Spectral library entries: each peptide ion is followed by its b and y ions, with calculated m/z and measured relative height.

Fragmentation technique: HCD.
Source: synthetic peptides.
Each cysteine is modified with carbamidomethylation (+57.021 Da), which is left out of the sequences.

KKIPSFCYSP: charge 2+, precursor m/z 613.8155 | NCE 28
(116.0706,100%) (y1)
(203.1026,46%) (y2)
(257.1972,8%) (b2)
(370.2813,52%) (b3)
(431.2362,5%) (b7^2)
(467.3340,3%) (b4)
(512.7679,11%) (b8^2)
(556.2839,62%) (b9^2)
(701.4344,6%) (b6)
(857.3498,19%) (y7)
(861.4651,11%) (b7)
(1024.5284,25%) (b8)
(1111.5604,46%) (b9)

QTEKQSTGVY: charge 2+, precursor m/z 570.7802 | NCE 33
(182.0812,100%) (y1)
(230.1135,6%) (b2)
(281.1496,14%) (y2)
(338.1711,2%) (y3)
(359.1561,2%) (b3)
(430.7090,5%) (b8^2)
(439.2187,6%) (y4)
(480.2433,2%) (b9^2)
(487.2511,6%) (b4)
(526.2507,2%) (y5)
(615.3097,3%) (b5)
(654.3093,3%) (y6)
(702.3417,4%) (b6)
(782.4043,5%) (y7)
(803.3893,3%) (b7)
(860.4108,21%) (b8)
(911.4469,6%) (y8)
(959.4792,6%) (b9)
(1012.4946,3%) (y9)

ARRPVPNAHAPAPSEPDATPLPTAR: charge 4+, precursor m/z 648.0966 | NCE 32
(175.1190,3%) (y1)
(222.6319,3%) (y4^2)
(327.7003,10%) (y6^2)
(333.8580,1%) (b9^3)
(347.2037,1%) (y3)
(357.5370,3%) (b10^3)
(378.2242,3%) (y7^2)
(384.2466,1%) (b3)
(389.8880,2%) (b11^3)
(413.5670,14%) (b12^3)
(444.2565,35%) (y4)
(474.9286,5%) (b14^3)
(500.2834,8%) (b9^2)
(517.9428,11%) (b15^3)
(519.7825,14%) (y10^2)
(535.8019,21%) (b10^2)
(550.2938,2%) (b16^3)
(557.3406,5%) (y5)
(584.3283,5%) (b11^2)
(588.6360,16%) (b17^3)
(612.3151,5%) (b18^3)
(619.8469,58%) (b12^2)
(645.9976,2%) (b19^3)
(654.3933,100%) (y6)
(668.3733,2%) (b13^2)
(711.8893,10%) (b14^2)
(755.4410,13%) (y7)
(776.4106,81%) (b15^2)
(826.4781,11%) (y8)
(882.4504,18%) (b17^2)
(917.9690,6%) (b18^2)
(941.5051,6%) (y9)
(968.4929,3%) (b19^2)
(1038.5579,13%) (y10)

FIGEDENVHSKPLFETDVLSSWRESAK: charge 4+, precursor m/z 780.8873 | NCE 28
(147.1128,3%) (y1)
(261.1598,17%) (b2)
(318.1812,2%) (b3)
(532.2802,2%) (y9^2)
(581.8144,3%) (y10^2)
(689.8517,3%) (y12^2)
(739.7148,2%) (y19^3)
(776.4050,2%) (y6)
(810.7519,2%) (y21^3)
(827.9072,2%) (y14^2)
(853.7661,3%) (y22^3)
(863.4370,3%) (y7)
(892.1085,8%) (y23^3)
(932.9756,10%) (y16^2)
(935.1226,5%) (y24^3)
(950.4690,10%) (y8)
(954.1298,100%) (y25^3)
(991.8245,5%) (y26^3)
(992.1454,12%) (b26^3)
(997.0231,3%) (y17^2)
(1040.5391,5%) (y18^2)
(1063.5531,7%) (y9)
(1109.0686,7%) (y19^2)
(1162.6215,2%) (y10)

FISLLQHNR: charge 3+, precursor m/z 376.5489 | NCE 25
(175.1190,4%) (y1)
(213.6140,2%) (y3^2)
(261.1598,8%) (b2)
(277.6433,3%) (y4^2)
(289.1619,11%) (y2)
(334.1854,32%) (y5^2)
(348.1918,1%) (b3)
(390.7274,15%) (y6^2)
(426.2208,35%) (y3)
(434.2434,100%) (y7^2)
(490.7854,18%) (y8^2)
(554.2794,41%) (y4)
(667.3634,42%) (y5)
(780.4475,3%) (y6)
(867.4796,3%) (y7)

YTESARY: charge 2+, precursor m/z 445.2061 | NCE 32
(182.0812,22%) (y1)
(265.1183,10%) (b2)
(409.2194,6%) (y3)
(496.2514,49%) (y4)
(625.2940,100%) (y5)
(708.3311,9%) (b6)
(726.3417,81%) (y6)

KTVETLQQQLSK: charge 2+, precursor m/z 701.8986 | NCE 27
(147.1128,37%) (y1)
(230.1499,44%) (b2)
(234.1448,100%) (y2)
(329.2183,31%) (b3)
(347.2289,44%) (y3)
(400.7292,4%) (b7^2)
(458.2609,44%) (b4)
(464.7585,10%) (b8^2)
(473.2718,13%) (y8^2)
(475.2875,31%) (y4)
(528.7878,21%) (b9^2)
(537.7931,4%) (y9^2)
(559.3086,17%) (b5)
(585.3299,15%) (b10^2)
(587.3273,8%) (y10^2)
(603.3461,44%) (y5)
(628.8459,12%) (b11^2)
(637.8512,6%) (y11^2)
(672.3926,37%) (b6)
(731.4046,62%) (y6)
(800.4512,33%) (b7)
(844.4887,48%) (y7)
(928.5098,25%) (b8)
(945.5364,92%) (y8)
(1056.5684,38%) (b9)
(1074.5790,79%) (y9)
(1169.6525,35%) (b10)
(1173.6473,92%) (y10)
(1256.6844,31%) (b11)
(1274.6951,96%) (y11)

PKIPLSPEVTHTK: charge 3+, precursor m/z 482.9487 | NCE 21
(147.1128,2%) (y1)
(226.1550,12%) (b2)
(248.1605,3%) (y2)
(275.1916,2%) (b5^2)
(318.7076,6%) (b6^2)
(339.2391,13%) (b3)
(367.2340,4%) (b7^2)
(406.2191,100%) (y7^2)
(431.7553,8%) (b8^2)
(449.7351,15%) (y8^2)
(481.2895,5%) (b9^2)
(486.2671,7%) (y4)
(549.3759,6%) (b5)
(554.8035,28%) (y10^2)
(585.3355,11%) (y5)
(600.3428,2%) (b11^2)
(611.3455,22%) (y11^2)
(636.4079,32%) (b6)
(650.8666,2%) (b12^2)
(675.3930,5%) (y12^2)
(714.3781,6%) (y6)
(811.4308,26%) (y7)
(862.5033,1%) (b8)
(898.4629,5%) (y8)

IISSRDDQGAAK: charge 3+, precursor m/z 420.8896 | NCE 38
(147.1128,100%) (y1)
(218.1499,84%) (y2)
(227.1754,13%) (b2)
(289.1870,13%) (y3)
(346.2085,17%) (y4)
(474.2671,9%) (y5)
(517.7467,71%) (y10^2)
(574.2888,24%) (y11^2)
(589.2940,3%) (y6)
(704.3210,6%) (y7)
(947.4541,2%) (y9)
(1034.4861,6%) (y10)

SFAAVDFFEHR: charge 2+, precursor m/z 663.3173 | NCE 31
(175.1190,13%) (y1)
(235.1077,75%) (b2)
(306.1448,96%) (b3)
(312.1779,25%) (y2)
(368.1823,2%) (y5^2)
(377.1819,47%) (b4)
(425.6957,6%) (y6^2)
(441.2205,12%) (y3)
(475.2299,15%) (y7^2)
(476.2504,5%) (b5)
(510.7485,20%) (y8^2)
(546.2671,33%) (y9^2)
(588.2889,22%) (y4)
(591.2773,3%) (b6)
(619.8013,6%) (y10^2)
(735.3573,44%) (y5)
(850.3842,100%) (y6)
(949.4526,59%) (y7)
(1020.4897,49%) (y8)
(1091.5269,49%) (y9)

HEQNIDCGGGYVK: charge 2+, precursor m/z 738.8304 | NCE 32
(147.1128,43%) (y1)
(246.1812,23%) (y2)
(267.1088,100%) (b2)
(395.1674,9%) (b3)
(409.2445,9%) (y3)
(466.2660,11%) (y4)
(477.6903,4%) (b8^2)
(506.2011,9%) (b9^2)
(509.2103,16%) (b4)
(523.2875,7%) (y5)
(534.7118,3%) (b10^2)
(580.3090,17%) (y6)
(622.2944,25%) (b5)
(737.3213,20%) (b6)
(740.3396,42%) (y7)
(855.3665,50%) (y8)
(897.3519,7%) (b7)
(968.4506,14%) (y9)
(1011.3949,5%) (b9)
(1068.4164,44%) (b10)
(1082.4935,31%) (y10)
(1210.5521,38%) (y11)
(1231.4796,46%) (b11)
(1330.5481,15%) (b12)
(1339.5947,31%) (y12)

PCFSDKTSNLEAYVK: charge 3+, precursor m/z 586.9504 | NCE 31
(147.1128,73%) (y1)
(246.1812,40%) (y2)
(258.0907,95%) (b2)
(361.7078,1%) (y6^2)
(405.1591,19%) (b3)
(409.2445,24%) (y3)
(418.6840,14%) (b7^2)
(462.2000,9%) (b8^2)
(480.2816,42%) (y4)
(492.1911,10%) (b4)
(512.7691,3%) (y9^2)
(519.2215,8%) (b9^2)
(575.7635,9%) (b10^2)
(576.8166,17%) (y10^2)
(607.2181,33%) (b5)
(609.3243,47%) (y5)
(634.3301,11%) (y11^2)
(640.2848,16%) (b11^2)
(675.8033,41%) (b12^2)
(677.8461,33%) (y12^2)
(722.4083,37%) (y6)
(735.3130,18%) (b6)
(751.3803,88%) (y13^2)
(757.3350,6%) (b13^2)
(806.8692,2%) (b14^2)
(831.3956,100%) (y14^2)
(836.4512,25%) (y7)
(923.4833,43%) (y8)
(1024.5310,36%) (y9)
(1037.4357,4%) (b9)
(1150.5198,2%) (b10)
(1152.6259,6%) (y10)
(1267.6528,4%) (y11)
(1279.5624,1%) (b11)
(1350.5995,7%) (b12)
(1354.6849,5%) (y12)